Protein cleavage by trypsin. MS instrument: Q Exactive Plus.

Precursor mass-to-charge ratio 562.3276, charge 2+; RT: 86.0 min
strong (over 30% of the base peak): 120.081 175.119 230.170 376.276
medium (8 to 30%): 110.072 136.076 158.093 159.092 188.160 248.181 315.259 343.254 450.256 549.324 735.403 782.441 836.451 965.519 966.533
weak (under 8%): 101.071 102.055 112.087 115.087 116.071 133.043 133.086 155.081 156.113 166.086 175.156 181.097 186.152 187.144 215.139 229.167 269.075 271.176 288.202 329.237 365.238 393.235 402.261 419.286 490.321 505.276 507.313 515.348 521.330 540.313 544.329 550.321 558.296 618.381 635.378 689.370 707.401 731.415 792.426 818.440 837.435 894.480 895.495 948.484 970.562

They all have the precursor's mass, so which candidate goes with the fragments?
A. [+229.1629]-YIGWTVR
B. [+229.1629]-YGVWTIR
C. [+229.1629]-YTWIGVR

Answer B: [+229.1629]-YGVWTIR. Count the b and y ions that match: 3 for A, 8 for B and 3 for C.

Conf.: confident
Identified fragments:
tag ion 230.170
y1 175.119
imm. W 159.092
b3 549.324
imm. Y 136.076
b2 450.256
b4 735.403
b5 836.451
y1-NH3 158.093
a3 521.330
y2-NH3 271.176
b1 393.235
b5-H2O 818.440
y6 731.415
imm. R-NH3 112.087
a1 365.238
y2 288.202